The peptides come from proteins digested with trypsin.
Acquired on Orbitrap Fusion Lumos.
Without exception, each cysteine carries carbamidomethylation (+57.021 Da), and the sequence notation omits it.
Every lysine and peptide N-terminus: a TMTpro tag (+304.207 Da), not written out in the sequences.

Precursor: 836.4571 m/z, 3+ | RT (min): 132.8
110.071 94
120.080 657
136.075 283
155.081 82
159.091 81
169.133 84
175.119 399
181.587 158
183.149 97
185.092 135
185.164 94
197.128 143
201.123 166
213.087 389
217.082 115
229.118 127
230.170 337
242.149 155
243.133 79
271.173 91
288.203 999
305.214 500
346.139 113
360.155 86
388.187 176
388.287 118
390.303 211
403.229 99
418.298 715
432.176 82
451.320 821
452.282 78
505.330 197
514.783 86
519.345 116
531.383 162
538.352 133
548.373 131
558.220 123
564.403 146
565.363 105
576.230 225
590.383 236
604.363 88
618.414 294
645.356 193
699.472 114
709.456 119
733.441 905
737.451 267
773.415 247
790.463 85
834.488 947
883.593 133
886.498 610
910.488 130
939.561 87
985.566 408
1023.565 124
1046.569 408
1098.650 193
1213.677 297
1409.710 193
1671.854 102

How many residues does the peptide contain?
19 residues in total.

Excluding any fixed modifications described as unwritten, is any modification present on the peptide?
None to report.

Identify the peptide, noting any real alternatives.
1) ISLDTPDFTDIVLQLEDIR (confident, 99%)

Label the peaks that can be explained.
imm F 120.080 | y1 175.119 | internal PD-CO 185.092 | internal SL 201.123 | internal PD 213.087 | internal DT 217.082 | internal LD 229.118 | internal LQ 242.149 | internal LE 243.133 | y2-NH3 271.173 | y2 288.203 | intact tag 305.214 | internal PDF 360.155 | a1 390.303 | y3 403.229 | b1 418.298 | b2 505.330 | internal PDFTD 576.230 | b3 618.414 | y5 645.356 | b4 733.441 | y6 773.415 | b5 834.488 | y7 886.498 | y8 985.566 | b7 1046.569 | y9 1098.650 | y10 1213.677 | b10 1409.710

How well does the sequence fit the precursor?
With a calculated m/z of 836.4570, the error comes to +0.1 ppm.

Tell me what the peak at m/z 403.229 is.
The peak at m/z 403.229 is assigned to y3, which represents the last 3 residues (DIR), charge 1+.

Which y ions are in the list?
y1, y2, y3, y5, y6, y7, y8, y9 and y10.